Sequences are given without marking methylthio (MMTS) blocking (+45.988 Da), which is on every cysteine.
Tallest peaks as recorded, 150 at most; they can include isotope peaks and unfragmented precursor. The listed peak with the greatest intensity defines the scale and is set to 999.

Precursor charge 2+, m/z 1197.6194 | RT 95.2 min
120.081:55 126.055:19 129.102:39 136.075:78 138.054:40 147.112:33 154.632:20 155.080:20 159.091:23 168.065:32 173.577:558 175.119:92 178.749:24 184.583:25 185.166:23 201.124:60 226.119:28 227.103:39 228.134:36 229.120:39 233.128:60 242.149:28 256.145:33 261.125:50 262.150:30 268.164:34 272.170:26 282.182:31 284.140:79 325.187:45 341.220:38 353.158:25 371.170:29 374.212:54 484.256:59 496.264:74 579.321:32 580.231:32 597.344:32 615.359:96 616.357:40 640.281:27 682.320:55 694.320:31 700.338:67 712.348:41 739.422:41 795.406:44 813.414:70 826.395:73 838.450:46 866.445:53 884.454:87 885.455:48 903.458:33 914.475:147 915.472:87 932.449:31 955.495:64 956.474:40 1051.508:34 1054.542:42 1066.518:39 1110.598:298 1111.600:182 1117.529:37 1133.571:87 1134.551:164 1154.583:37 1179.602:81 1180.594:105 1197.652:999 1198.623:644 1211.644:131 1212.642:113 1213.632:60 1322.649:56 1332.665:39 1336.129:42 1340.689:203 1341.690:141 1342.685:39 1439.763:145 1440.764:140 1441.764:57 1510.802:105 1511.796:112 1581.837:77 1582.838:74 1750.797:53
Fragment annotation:
  175.119 y1
  374.212 y3
  615.359 y5
  914.475 y8
  1110.598 y10
  1211.644 y11
  1340.689 y12
  1439.763 y13
  1510.802 y14
  1581.837 y15
  700.338 b6
  813.414 b7
  884.454 b8
  955.495 b9
  1054.542 b10
  682.320 b6-H2O
  795.406 b7-H2O
  866.445 b8-H2O
  484.256 internal PWSL
  597.344 internal PWSLL
  159.091 imm. W
  616.357 y5 isotope
  885.455 b8 isotope
  915.472 y8 isotope
  1111.600 y10 isotope
  1212.642 y11 isotope
  1341.690 y12 isotope
  1342.685 y12 2nd isotope
  1440.764 y13 isotope
  1441.764 y13 2nd isotope
  1511.796 y14 isotope
  1582.838 y15 isotope
Best candidate: TDPWSLLAAVETPVPSDLQAQR
Assignment confidence: very high, 99%
Other possibilities: none in contention
Modified residues: none
Formula: C106H168N28O35
Calculated monoisotopic mass: 2393.2227 Da
Explained intensity: 39%
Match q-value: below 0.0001
Residues whose order the peaks leave open: T1-L6, P13-V14, P15-D17, L18-Q19, A20-Q21

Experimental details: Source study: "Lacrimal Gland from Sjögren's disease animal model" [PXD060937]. Source species: Mus musculus. Sample details: material: lacrimal gland; strain: BALB/c; health: healthy control; time: 38 weeks of age; extract: urea lysate, S-Trap tryptic digest. Digestion protease: trypsin. Setup: Orbitrap Fusion ETD, HCD.